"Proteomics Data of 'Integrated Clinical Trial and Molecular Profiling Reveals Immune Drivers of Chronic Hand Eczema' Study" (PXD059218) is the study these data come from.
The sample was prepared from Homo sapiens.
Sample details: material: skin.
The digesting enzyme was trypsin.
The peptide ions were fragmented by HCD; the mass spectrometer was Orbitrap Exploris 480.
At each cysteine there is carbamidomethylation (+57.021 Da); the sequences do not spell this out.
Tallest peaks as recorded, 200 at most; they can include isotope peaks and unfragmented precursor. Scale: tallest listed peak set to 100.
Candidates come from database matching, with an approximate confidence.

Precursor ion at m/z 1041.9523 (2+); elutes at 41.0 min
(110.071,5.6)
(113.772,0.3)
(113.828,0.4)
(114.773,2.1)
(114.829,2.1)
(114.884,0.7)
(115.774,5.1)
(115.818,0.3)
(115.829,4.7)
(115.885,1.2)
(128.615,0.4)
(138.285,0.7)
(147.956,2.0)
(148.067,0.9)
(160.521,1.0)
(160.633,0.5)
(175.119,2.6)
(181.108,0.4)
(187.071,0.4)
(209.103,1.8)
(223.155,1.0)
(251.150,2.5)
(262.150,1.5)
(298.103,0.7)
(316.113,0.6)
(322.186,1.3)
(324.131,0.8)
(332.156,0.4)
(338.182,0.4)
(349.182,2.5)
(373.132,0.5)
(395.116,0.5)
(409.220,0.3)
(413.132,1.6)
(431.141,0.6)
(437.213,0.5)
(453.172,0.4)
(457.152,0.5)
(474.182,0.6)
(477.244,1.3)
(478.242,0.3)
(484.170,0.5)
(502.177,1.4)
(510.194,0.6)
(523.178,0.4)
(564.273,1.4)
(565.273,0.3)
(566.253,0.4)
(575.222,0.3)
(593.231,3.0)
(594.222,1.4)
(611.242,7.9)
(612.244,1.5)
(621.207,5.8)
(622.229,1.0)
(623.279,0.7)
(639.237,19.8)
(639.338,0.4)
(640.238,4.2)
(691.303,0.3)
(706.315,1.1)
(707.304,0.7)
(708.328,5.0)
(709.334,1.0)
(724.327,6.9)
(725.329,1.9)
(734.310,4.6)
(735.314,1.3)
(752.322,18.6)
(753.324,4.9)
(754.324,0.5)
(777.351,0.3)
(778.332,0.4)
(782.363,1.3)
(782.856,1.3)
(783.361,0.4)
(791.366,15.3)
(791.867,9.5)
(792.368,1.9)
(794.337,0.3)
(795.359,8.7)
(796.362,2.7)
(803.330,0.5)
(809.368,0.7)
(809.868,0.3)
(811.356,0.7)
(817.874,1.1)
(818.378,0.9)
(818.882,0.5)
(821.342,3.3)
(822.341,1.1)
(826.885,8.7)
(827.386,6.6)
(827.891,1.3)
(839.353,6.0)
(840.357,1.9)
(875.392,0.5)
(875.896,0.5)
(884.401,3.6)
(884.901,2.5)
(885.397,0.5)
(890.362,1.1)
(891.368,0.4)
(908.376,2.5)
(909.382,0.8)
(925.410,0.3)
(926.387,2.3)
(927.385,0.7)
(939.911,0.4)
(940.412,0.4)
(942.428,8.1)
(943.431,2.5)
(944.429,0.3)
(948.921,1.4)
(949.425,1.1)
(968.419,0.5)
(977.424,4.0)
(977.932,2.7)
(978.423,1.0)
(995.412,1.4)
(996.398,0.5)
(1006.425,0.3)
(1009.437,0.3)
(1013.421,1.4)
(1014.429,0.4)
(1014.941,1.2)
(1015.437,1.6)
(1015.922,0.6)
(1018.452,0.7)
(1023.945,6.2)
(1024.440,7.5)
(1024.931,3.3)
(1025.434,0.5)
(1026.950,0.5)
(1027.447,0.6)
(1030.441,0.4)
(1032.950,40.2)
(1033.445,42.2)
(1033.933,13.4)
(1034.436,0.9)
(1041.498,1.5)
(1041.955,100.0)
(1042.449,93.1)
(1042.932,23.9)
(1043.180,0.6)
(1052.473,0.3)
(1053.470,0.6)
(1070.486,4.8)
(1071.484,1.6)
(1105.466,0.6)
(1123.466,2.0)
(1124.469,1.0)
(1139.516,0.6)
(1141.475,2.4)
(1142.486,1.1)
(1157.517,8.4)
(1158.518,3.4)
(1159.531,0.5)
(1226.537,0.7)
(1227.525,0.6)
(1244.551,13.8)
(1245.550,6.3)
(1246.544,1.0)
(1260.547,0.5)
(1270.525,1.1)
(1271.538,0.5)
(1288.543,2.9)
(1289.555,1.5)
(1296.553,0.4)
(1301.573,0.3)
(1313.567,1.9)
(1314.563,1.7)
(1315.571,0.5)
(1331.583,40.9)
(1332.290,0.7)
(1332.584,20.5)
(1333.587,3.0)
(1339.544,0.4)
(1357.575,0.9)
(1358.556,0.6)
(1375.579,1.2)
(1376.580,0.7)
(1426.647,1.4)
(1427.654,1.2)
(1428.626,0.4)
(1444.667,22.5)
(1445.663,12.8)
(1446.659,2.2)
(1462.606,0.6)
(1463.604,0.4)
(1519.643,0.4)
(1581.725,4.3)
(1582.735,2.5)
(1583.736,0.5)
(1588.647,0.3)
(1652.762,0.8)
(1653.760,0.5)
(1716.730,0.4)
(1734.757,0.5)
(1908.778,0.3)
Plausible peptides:
1) EGEDAHLSSSQFSSGSQSSR, 99%
Modified residues: none
Intensity explained: 85%
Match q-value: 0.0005
Species: Homo sapiens
Observed mass: 2081.890 Da
Termini: one end was not made by the enzyme
Ions assigned: y1 = 175.119; y2 = 262.150; y3 = 349.182; y4 = 477.244; y5 = 564.273; y7 = 708.328; y8 = 795.359; y9 = 942.428; y10 = 1070.486; y11 = 1157.517; y12 = 1244.551; y13 = 1331.583; y14 = 1444.667; y15 = 1581.725; y15^2 = 791.366; y16 = 1652.762; y16^2 = 826.885; y17^2 = 884.401; y18^2 = 948.921; y19^2 = 977.424; b2 = 187.071; b3 = 316.113; b4 = 431.141; b5 = 502.177; b6 = 639.237; b7 = 752.322; b8 = 839.353; b9 = 926.387; b10 = 1013.421; b11 = 1141.475; b12 = 1288.543; b13 = 1375.579; b14 = 1462.606; b15 = 1519.643; b19 = 1908.778; y3-NH3 = 332.156; y7-NH3 = 691.303; y8-H2O = 777.351; y8-NH3 = 778.332; y9-NH3 = 925.410; y10-H2O = 1052.473; y11-H2O = 1139.516; y12-H2O = 1226.537; y12-NH3 = 1227.525; y13-H2O = 1313.567; y14-H2O = 1426.647; y15-H2O^2 = 782.363; y16-H2O^2 = 817.874; y17-H2O^2 = 875.392; y18-H2O^2 = 939.911; y19-H2O^2 = 968.419; b3-H2O = 298.103; b4-H2O = 413.132; b5-H2O = 484.170; b7-H2O = 734.310; b8-H2O = 821.342; b9-H2O = 908.376; b10-H2O = 995.412; b11-H2O = 1123.466; b12-H2O = 1270.525; b13-H2O = 1357.575; b13-NH3 = 1358.556; b16-H2O = 1588.647; a5 = 474.182; a6 = 611.242; a7 = 724.327; a8 = 811.356; a12 = 1260.547; precursor-H2O^2 = 1032.950; precursor^2 = 1041.955; internal AH-CO = 181.108; internal AH = 209.103; internal HL-CO = 223.155; internal HL = 251.150; internal AHL = 322.186; internal DAH = 324.131; internal HLS = 338.182; internal GEDA = 373.132; internal AHLS = 409.220; internal DAHL = 437.213; internal EDAH = 453.172; H immonium = 110.071; y5+i = 565.273; a6+i = 612.244; b6+i = 640.238; y7+i = 709.334; a7+i = 725.329; b7-H2O+i = 735.314; b7+i = 753.324; b7+2i = 754.324; y15^2+i = 791.867; y15^2+2i = 792.368; y8+i = 796.362; y16-H2O^2+i = 818.378; y16-H2O^2+2i = 818.882; b8-H2O+i = 822.341; y16^2+i = 827.386; y16^2+2i = 827.891; b8+i = 840.357; y17-H2O^2+i = 875.896; y17^2+i = 884.901; y17^2+2i = 885.397; b9-H2O+i = 909.382; b9+i = 927.385; y18-H2O^2+i = 940.412; y9+i = 943.431; y9+2i = 944.429; y18^2+i = 949.425; y19^2+i = 977.932; b10+i = 1014.429; precursor-H2O^2+i = 1033.445; precursor^2+i = 1042.449; y10+i = 1071.484; b11-H2O+i = 1124.469; b11+i = 1142.486; y11+i = 1158.518; y11+2i = 1159.531; y12+i = 1245.550; y12+2i = 1246.544; b12-H2O+i = 1271.538; b12+i = 1289.555; y13-H2O+i = 1314.563; y13-H2O+2i = 1315.571; y13+i = 1332.584; y13+2i = 1333.587; b13+i = 1376.580; y14-H2O+i = 1427.654; y14+i = 1445.663; y14+2i = 1446.659; b14+i = 1463.604; y15+i = 1582.735; y15+2i = 1583.736; y16+i = 1653.760